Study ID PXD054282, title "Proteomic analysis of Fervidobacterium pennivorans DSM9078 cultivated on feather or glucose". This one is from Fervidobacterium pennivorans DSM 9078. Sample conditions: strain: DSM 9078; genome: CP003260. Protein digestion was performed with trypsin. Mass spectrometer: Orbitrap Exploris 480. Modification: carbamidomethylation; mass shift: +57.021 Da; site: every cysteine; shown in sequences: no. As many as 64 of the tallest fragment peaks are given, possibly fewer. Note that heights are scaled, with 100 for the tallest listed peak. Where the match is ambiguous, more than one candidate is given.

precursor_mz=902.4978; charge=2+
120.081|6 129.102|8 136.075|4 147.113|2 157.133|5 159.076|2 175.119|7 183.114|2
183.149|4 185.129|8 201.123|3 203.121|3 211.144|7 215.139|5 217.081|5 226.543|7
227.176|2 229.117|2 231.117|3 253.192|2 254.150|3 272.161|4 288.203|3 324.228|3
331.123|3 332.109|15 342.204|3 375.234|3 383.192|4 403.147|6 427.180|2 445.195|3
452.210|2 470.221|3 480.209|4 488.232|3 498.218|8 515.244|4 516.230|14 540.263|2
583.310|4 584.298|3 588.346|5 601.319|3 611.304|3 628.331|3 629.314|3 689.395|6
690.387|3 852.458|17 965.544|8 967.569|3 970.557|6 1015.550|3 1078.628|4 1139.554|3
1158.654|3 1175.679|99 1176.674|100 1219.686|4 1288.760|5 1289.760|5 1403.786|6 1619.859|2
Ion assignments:
175.119 → y1
288.203 → y2
375.234 → y3
588.346 → y5
689.395 → y6
852.458 → y7
965.544 → y8
1078.628 → y9
1175.679 → y10
1288.760 → y11
1403.786 → y12
1619.859 → y14
185.129 → b2
272.161 → b3
516.230 → b5
629.314 → b6
1158.654 → y10-NH3
254.150 → b3-H2O
383.192 → b4-H2O
498.218 → b5-H2O
611.304 → b6-H2O
157.133 → a2
488.232 → a5
601.319 → a6
159.076 → internal AS
183.114 → internal TV-H2O
183.149 → internal IP-CO
201.123 → internal TV
211.144 → internal IP
217.081 → internal SE
227.176 → internal LI
229.117 → internal N[Deamidated]I
324.228 → internal IPL
332.109 → internal SEN[Deamidated]
403.147 → internal ASEN[Deamidated]
445.195 → internal SEN[Deamidated]I
136.075 → Imm-Y
1176.674 → y10 M+1
1289.760 → y11 M+1
Best hit: LASEN[Deamidated]IPLIYTVNSLR
Assignment confidence: 35%
Also possible: IASEN[Deamidated]LPLIYTVNSLR 30%; LASEN[Deamidated]LPLIYTVNSLR 30%
I/L variants: identical fragment masses.